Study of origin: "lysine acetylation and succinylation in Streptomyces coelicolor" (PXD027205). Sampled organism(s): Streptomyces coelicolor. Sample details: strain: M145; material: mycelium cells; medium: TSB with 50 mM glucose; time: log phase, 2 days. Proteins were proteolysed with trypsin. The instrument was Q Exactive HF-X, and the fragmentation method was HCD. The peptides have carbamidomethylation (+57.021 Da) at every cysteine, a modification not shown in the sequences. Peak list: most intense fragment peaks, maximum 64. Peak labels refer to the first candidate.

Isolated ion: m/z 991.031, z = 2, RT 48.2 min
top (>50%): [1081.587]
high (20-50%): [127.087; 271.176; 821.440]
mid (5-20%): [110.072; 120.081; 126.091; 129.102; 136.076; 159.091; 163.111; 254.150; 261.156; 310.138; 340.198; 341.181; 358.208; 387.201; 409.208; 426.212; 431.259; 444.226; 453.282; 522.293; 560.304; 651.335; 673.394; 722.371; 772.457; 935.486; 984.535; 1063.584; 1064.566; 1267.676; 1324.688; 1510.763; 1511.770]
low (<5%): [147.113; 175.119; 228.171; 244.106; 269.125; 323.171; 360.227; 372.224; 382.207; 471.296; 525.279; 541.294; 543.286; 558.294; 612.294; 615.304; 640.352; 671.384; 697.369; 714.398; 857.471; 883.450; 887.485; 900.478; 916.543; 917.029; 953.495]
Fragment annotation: 147.113 [y1]; 261.156 [y2]; 360.227 [y3]; 431.259 [y4]; 560.304 [y5]; 673.394 [y6]; 772.457 [y7]; 887.485 [y8]; 984.535 [y9]; 1081.587 [y10]; 541.294 [y10(2+)]; 1267.676 [y11]; 1324.688 [y12]; 1510.763 [y13]; 271.176 [b2]; 358.208 [b3]; 471.296 [b4]; 714.398 [b6]; 900.478 [b7]; 129.102 [y1-H2O]; 1063.584 [y10-H2O]; 1064.566 [y10-NH3]; 254.150 [b2-NH3]; 340.198 [b3-H2O]; 341.181 [b3-NH3]; 453.282 [b4-H2O]; 640.352 [b5-NH3]; 697.369 [b6-NH3]; 883.450 [b7-NH3]; 244.106 [int(WG)]; 310.138 [int(PPD)]; 372.224 [int(K(+43.01)SL)]; 387.201 [int(SLW)]; 409.208 [int(PPDV)]; 444.226 [int(SLWG)]; 522.293 [int(PPDVI)]; 651.335 [int(PPDVIE)]; 159.091 [imm. W]; 1511.770 [y13 iso1]
Candidates: {"VK(+43.01)SLWGWPPDVIEAVNK": "85%", "(+43.01)-VKSLWGWPPDVIEAVNK": "5%"}
These differ only in where the modification sits.
Chemical formula: C93H141N23O25
Calculated monoisotopic mass: 1980.0469 Da
Backbone bonds with an ion: 15 of 16
Source protein: DUF262 domain-containing protein (SCO5329, Q9XAG9)
Protein's organism: Streptomyces coelicolor
Observed mass: 1980.047 Da
Order not fixed by the main ion series: V1-K2